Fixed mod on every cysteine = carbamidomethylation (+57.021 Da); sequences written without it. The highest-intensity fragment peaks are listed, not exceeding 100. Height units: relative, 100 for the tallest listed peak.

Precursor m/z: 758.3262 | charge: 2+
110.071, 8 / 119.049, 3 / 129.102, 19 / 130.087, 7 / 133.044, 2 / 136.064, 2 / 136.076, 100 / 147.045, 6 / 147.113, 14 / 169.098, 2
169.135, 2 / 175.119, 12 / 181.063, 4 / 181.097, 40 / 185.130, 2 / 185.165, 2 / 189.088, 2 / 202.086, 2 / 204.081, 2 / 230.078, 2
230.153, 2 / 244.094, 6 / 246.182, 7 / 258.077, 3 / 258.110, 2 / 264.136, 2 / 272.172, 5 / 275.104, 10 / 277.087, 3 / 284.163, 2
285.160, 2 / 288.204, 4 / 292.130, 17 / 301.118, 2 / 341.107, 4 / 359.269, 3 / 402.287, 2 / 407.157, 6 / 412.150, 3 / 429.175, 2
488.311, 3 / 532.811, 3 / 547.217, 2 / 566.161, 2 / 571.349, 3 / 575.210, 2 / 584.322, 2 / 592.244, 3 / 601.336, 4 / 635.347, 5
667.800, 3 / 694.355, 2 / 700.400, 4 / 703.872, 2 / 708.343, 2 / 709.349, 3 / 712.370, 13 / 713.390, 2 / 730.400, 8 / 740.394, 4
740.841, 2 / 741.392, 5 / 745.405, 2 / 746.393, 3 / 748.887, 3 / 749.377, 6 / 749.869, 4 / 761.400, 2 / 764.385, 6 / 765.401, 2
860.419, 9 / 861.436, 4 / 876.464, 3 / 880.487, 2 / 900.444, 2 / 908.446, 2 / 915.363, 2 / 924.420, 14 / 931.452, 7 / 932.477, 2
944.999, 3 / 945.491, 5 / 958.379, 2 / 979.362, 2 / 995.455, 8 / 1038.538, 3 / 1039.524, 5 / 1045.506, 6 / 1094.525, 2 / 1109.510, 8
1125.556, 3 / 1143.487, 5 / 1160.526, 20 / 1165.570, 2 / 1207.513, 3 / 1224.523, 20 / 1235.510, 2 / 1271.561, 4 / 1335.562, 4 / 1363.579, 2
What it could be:
- YQDNACEM(+15.99)ELVK (near certain, 99%)
PTMs: oxidation on M8; Precursor error: -0.2 ppm; Intensity explained: 56%; Backbone bonds with an ion: 10 of 11; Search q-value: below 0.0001; From protein: Isoform 3 of Dystonin (DST, Q03001-3); Location: 1999-2010; Organism: Homo sapiens; Order not fixed by the main ion series: Y1-Q2
Labelled peaks:
y1: 147.113
y2: 246.182
y3: 359.269
y4: 488.311
y5: 635.347
y6: 764.385
y7: 924.420
y8: 995.455
y9: 1109.510
y10: 1224.523
b2: 292.130
b3: 407.157
b5: 592.244
y1-18: 129.102
y1-17: 130.087
y5-64: 571.349
y7-64: 860.419
y8-64: 931.452
y9-64: 1045.506
y10-64: 1160.526
y10-17: 1207.513
y11-17: 1335.562
y11-18^2+: 667.800
b2-17: 275.104
b5-17: 575.210
a2: 264.136
int(DN): 230.078
int(QD): 244.094
int(EM(+15.99)): 277.087
int(QDNA): 429.175
int(CEM(+15.99)E): 566.161
imm(C(cam)): 133.044
imm(Y): 136.076

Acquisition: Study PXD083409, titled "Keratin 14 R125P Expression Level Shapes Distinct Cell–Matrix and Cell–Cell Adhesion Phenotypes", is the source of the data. Sample organism: Homo sapiens. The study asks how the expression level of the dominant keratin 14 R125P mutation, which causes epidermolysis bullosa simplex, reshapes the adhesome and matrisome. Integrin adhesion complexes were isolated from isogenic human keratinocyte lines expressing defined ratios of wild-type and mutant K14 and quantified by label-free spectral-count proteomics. Recorded for this sample: material: integrin adhesion complexes from keratinocytes; time: 72 h culture; extract: DTBP-crosslinked integrin adhesion complex isolation, in-gel trypsin digestion. The protease used was trypsin. Instrument of acquisition: Q Exactive HF.